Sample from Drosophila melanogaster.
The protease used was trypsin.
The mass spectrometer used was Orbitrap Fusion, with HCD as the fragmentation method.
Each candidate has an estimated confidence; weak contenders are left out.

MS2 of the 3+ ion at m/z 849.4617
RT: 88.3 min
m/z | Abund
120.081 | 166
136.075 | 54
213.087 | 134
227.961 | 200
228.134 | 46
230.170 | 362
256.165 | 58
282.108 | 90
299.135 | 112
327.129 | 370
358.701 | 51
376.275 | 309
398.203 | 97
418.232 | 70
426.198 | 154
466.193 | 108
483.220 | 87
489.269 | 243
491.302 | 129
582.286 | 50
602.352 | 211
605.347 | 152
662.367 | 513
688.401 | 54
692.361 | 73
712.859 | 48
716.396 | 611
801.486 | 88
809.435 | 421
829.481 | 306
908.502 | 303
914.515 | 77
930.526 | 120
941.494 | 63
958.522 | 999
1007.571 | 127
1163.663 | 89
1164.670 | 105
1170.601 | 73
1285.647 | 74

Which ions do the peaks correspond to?
120.08: imm. F; 213.09: int. PD; 228.13: int. LN; 230.17: tag ion; 256.17: int. VGV; 327.13: int. PDN; 376.28: y1; 418.23: b2; 426.20: int. PDNV; 483.22: int. PDNVG; 489.27: b3; 491.30: y2; 582.29: int. PDNVGV; 602.35: b4; 605.35: y3; 662.37: y4; 688.40: a5; 716.40: b5; 801.49: a6; 809.44: y5; 829.48: b6; 908.50: y6; 930.53: a7; 941.49: b7-NH3; 958.52: b7; 1007.57: y7; 1163.66: y9; 1164.67: y9 isotope; 1170.60: b9

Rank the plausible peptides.
1. [+229.1629]-GMALNLEPDNVGVVVFGNDK[+229.1629] | near certain, 99%